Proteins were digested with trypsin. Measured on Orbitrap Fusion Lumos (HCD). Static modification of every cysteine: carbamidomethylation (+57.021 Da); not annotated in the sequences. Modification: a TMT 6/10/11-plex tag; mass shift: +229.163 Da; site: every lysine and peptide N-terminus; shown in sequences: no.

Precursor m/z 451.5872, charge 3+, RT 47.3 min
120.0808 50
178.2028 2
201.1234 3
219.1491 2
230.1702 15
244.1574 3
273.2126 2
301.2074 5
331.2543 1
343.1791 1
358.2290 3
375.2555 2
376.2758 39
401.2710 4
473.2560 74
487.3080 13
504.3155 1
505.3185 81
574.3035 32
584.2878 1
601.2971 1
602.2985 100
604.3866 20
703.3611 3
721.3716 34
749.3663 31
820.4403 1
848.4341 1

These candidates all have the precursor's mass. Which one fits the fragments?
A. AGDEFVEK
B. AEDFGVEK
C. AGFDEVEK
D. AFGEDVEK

Best fit: A
Looking at matched b and y ions, we get 9 for A, 6 for B, 7 for C and 6 for D.

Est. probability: 99%
Peaks accounted for: y1 = 376.2758, y2 = 505.3185, y3 = 604.3866, b1 = 301.2074, b2 = 358.2290, b3 = 473.2560, b4 = 602.2985, b5 = 749.3663, b6 = 848.4341, y2-H2O = 487.3080, y2-H2O 2+ = 244.1574, b4-H2O = 584.2878, a1 = 273.2126, a4 = 574.3035, a5 = 721.3716, a6 = 820.4403, F immonium = 120.0808, whole tag = 230.1702